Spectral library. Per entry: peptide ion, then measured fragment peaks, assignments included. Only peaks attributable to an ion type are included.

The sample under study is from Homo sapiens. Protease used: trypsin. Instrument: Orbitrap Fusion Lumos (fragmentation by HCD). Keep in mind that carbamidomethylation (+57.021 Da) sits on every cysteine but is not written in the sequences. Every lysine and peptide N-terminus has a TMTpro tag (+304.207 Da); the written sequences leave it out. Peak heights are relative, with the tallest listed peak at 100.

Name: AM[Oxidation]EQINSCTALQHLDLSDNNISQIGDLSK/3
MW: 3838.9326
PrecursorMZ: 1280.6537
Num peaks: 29
110.071 26 imm(H)
305.214 24 cleaved tag
348.258 9 a1
376.251 29 b1
451.320 53 y1
459.289 10 b2-64
538.352 54 y2
588.333 10 b3-64
651.436 82 y3
716.388 19 b4-64
766.463 15 y4
780.389 21 b4
823.484 100 y5
829.474 20 b5-64
893.470 28 b5
936.568 49 y6
943.519 14 b6-64
1007.516 12 b6
1016.989 16 b15^2+
1064.627 21 y7
1094.543 10 b7
1151.659 59 y8
1264.749 12 y9
1355.630 9 b9
1426.667 9 b10
1539.747 19 b11
1603.802 13 b12-64
1667.802 13 b12
1668.804 16 b12 isotope
Confidence: 0.99

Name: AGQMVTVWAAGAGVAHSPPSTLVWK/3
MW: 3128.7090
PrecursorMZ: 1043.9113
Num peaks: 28
110.071 28 imm(H)
159.091 20 imm(W)
296.135 10 internal AHS
305.214 13 cleaved tag
376.252 15 b1
451.320 52 y1
496.278 10 internal PPSTL
561.332 17 b3
595.345 10 internal PPSTLV
616.372 38 y8^2+
616.873 42 y8^2+ isotope
637.400 50 y2
692.373 23 b4
736.468 22 y3
791.441 30 b5
849.553 10 y4
892.488 21 b6
949.997 9 b17^2+
973.544 14 b7-18
991.557 42 b7
1134.683 15 y7
1135.686 17 y7 isotope
1177.634 10 b8
1231.738 78 y8
1232.740 100 y8 isotope
1248.675 12 b9
1318.768 15 y9
1319.769 22 y9 isotope
Confidence: 0.99

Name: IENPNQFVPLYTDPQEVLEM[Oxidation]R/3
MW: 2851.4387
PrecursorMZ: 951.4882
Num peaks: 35
120.081 13 imm(F)
136.076 4 imm(Y)
175.119 6 y1
258.156 4 y2-64
322.153 4 y2
340.161 15 internal PNQ
374.207 5 internal PLY
390.304 4 a1
418.298 15 b1
454.228 3 internal PQEV
547.341 16 b2
564.280 5 y4
590.282 9 internal PLYTD
599.350 3 y5-64
633.389 4 a3
643.374 4 b3-18
644.359 3 b3-17
661.384 100 b3
872.480 18 b5
953.504 66 y8-64
972.543 5 a6
1000.538 21 b6
1017.502 36 y8
1068.532 5 y9-64
1119.612 6 a7
1132.527 6 y9
1147.606 17 b7
1169.576 10 y10-64
1233.577 7 y10
1246.676 16 b8
1332.642 7 y11-64
1396.638 5 y11
1542.779 36 y13-64
1606.778 15 y13
1607.781 16 y13 isotope
Confidence: 0.99

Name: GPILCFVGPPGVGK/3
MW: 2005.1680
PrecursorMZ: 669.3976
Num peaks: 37
120.081 54 imm(F)
155.081 13 internal GP
252.134 11 internal GPP
254.150 4 internal VGP
274.122 3 internal LC
280.111 7 internal CF-28
304.165 3 internal FVG
305.214 5 cleaved tag
308.106 3 internal CF
309.155 12 internal GPPG
311.171 3 internal PGVG
351.202 8 internal VGPP
362.236 20 b1
381.246 34 y5^2+
408.224 12 internal PPGVG
429.772 95 y6^2+
451.320 19 y1
458.283 3 y7^2+
459.288 4 b2
508.342 100 y2
544.378 18 a3
572.373 73 b3
607.411 16 y3
657.462 5 a4
664.431 30 y4
685.457 68 b4
761.484 87 y5
817.493 11 a5
845.487 56 b5
858.537 35 y6
915.558 26 y7
964.560 16 a6
992.556 30 b6
1014.626 3 y8
1063.629 7 a7
1091.624 21 b7
1148.646 25 b8
Confidence: 0.99

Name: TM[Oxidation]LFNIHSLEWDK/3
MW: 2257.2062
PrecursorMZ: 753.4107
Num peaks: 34
110.071 100 imm(H)
120.081 33 imm(F)
207.088 8 internal HS-18
225.098 18 internal HS
262.119 11 internal FN
305.214 14 cleaved tag
338.182 7 internal IHS
406.262 16 b1
451.320 81 y1
467.225 12 internal HSLE
489.299 8 b2-64
553.298 26 b2
566.347 62 y2
589.322 20 b7^2+
602.384 21 b3-64
609.826 21 y7^2+
623.833 17 b8-18^2+
624.333 24 b8-18^2+ isotope
632.838 13 b8^2+
633.339 17 b8^2+ isotope
648.375 11 b3-18
666.382 46 b3
732.077 6 p-64^3+
749.452 18 b4-64
813.450 18 b4
863.495 55 b5-64
881.469 52 y4
927.493 71 b5
976.578 52 b6-64
994.553 41 y5
1012.580 12 a6
1040.577 47 b6
1081.585 57 y6
1218.643 21 y7
Confidence: 0.99

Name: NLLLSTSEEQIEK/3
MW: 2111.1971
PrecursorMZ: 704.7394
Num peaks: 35
171.076 5 internal ST-18
189.087 5 internal ST
199.071 5 internal SE-18
217.082 7 internal SE
240.098 18 internal EQ-18
241.082 7 internal EE-18
258.108 10 internal EQ
259.092 5 internal EE
305.214 5 cleaved tag
346.124 7 internal SEE
369.140 7 internal EEQ-18
387.151 5 internal EEQ
402.251 5 y4-18^2+
419.257 11 b1
451.320 49 y1
532.341 43 b2
562.352 16 y2-18
580.362 100 y2
617.431 5 a3
645.425 76 b3
693.446 39 y3
758.509 62 b4
804.478 9 y4-17
821.505 12 y4
827.530 13 b5-18
845.541 26 b5
928.577 13 b6-18
932.535 4 y5-18
946.588 12 b6
1015.608 8 b7-18
1033.619 7 b7
1144.650 5 b8-18
1162.662 10 b8
1291.704 11 b9
1419.762 4 b10
Confidence: 0.99